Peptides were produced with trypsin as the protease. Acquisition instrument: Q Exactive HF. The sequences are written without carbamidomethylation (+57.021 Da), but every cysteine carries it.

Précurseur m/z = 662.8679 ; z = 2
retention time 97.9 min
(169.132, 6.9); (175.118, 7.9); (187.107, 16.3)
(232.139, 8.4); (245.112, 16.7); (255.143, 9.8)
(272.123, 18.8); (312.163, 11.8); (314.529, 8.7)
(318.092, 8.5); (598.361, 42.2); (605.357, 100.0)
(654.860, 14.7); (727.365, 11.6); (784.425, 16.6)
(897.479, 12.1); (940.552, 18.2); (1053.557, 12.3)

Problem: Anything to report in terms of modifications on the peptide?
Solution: No modifications to list.

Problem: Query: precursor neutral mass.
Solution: 1323.721 Da, which is the difference m/z − 1.00728 multiplied by 2.

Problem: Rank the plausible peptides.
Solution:
  DVGLRADGIVGPR, 0.99

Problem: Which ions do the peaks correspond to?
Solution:
y12++: 605.357
y6: 598.361
b3: 272.123
y8: 784.425
a2: 187.107
b11: 1053.557
b9: 897.479
y3-NH3: 312.163
b7: 727.365
y2-NH3: 255.143
y1: 175.118

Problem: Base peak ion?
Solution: m/z 605.357: y12++, the last 12 residues (VGLRADGIVGPR), charge 2+.

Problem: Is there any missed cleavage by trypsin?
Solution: 1 in total, after R5.

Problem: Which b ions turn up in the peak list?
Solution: b3, b7, b9 and b11.

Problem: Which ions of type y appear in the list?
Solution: y1, y6, y8 and y12.